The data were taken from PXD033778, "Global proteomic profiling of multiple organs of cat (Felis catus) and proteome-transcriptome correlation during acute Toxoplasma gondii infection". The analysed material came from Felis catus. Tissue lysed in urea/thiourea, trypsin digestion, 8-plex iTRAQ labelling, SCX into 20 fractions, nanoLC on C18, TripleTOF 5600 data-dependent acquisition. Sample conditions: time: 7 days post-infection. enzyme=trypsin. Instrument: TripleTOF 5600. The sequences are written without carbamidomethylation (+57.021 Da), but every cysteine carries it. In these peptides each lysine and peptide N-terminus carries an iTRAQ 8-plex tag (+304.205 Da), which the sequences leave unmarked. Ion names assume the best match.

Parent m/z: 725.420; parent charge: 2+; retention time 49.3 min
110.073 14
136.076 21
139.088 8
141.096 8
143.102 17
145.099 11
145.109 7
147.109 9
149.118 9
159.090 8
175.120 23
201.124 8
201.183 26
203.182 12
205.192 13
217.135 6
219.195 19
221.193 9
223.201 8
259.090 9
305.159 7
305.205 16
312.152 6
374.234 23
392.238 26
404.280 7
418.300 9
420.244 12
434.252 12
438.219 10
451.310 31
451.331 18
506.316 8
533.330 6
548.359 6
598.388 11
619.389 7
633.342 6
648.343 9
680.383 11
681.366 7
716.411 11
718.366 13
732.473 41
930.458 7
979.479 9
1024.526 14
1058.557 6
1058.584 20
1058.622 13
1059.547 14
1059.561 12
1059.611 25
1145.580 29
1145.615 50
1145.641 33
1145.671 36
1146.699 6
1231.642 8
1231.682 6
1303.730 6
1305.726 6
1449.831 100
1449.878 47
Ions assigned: 175.120 [y(1)], 305.159 [y(2)-NH3], 392.238 [b(1)], 506.316 [y(4)], 619.389 [y(5)], 716.411 [p-H2O^2+], 718.366 [b(4)], 732.473 [y(6)], 1058.584 [y(9)], 1449.831 [p]
Best hit: SPNDLLALFR, probability 0.99
Modified residues: only the fixed ones
Intensity explained: 25%
Cleavages seen: 5 of 9
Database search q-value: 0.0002
Source protein: Peroxidasin (PXDN, A0ABI7VQP0)
Protein's organism: Felis catus
Stretches of unproven order: P2-D4, A7-F9